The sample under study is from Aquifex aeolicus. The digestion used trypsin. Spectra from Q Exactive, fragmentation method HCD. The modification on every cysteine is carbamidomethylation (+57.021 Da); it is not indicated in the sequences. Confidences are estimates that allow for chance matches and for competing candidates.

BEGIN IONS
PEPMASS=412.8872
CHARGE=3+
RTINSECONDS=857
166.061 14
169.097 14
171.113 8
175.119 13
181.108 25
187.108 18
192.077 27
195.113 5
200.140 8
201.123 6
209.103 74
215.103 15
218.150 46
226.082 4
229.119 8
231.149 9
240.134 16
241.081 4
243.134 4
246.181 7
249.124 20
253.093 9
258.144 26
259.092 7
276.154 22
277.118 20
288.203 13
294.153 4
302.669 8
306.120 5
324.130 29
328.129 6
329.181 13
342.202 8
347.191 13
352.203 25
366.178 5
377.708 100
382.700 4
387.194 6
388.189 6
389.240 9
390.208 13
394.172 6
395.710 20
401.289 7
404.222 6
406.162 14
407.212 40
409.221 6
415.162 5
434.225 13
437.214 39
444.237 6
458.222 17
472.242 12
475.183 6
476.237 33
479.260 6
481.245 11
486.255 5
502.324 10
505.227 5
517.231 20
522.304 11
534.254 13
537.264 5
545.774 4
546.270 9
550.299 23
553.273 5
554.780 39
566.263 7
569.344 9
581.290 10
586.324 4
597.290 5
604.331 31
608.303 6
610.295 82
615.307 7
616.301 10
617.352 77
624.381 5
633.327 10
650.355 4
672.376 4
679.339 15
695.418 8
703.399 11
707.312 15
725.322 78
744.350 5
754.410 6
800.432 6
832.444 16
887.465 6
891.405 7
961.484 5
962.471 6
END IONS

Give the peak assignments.
200.140 (y2-18), 201.123 (y2-17), 218.150 (y2), 294.153 (y5-17(2+)), 302.669 (y5(2+)), 329.181 (y3-18), 347.191 (y3), 352.203 (y6(2+)), 388.189 (b3-17), 406.162 (internal FEE), 407.212 (prec-17(3+)), 458.222 (y4-18), 472.242 (y8-18(2+)), 476.237 (y4), 481.245 (y8(2+)), 486.255 (internal EEVK), 505.227 (internal FEEV), 517.231 (b4-17), 534.254 (b4), 537.264 (b9-17(2+)), 545.774 (b9(2+)), 546.270 (y9-17(2+)), 554.780 (y9(2+)), 586.324 (y5-18), 604.331 (y5), 615.307 (b5-18), 616.301 (b5-17), 633.327 (b5), 703.399 (y6), 832.444 (y7), 961.484 (y8)

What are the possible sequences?
KFEEVKEEAK, 99%

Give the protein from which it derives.
Chaperone protein DnaK (dnaK, O67118), residues 80 to 89.

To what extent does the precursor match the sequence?
Theory gives m/z 412.8872; the error is then 0.0 ppm.

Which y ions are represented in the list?
y2, y3, y4, y5, y6, y7, y8 and y9.

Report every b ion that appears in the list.
b4, b5 and b9.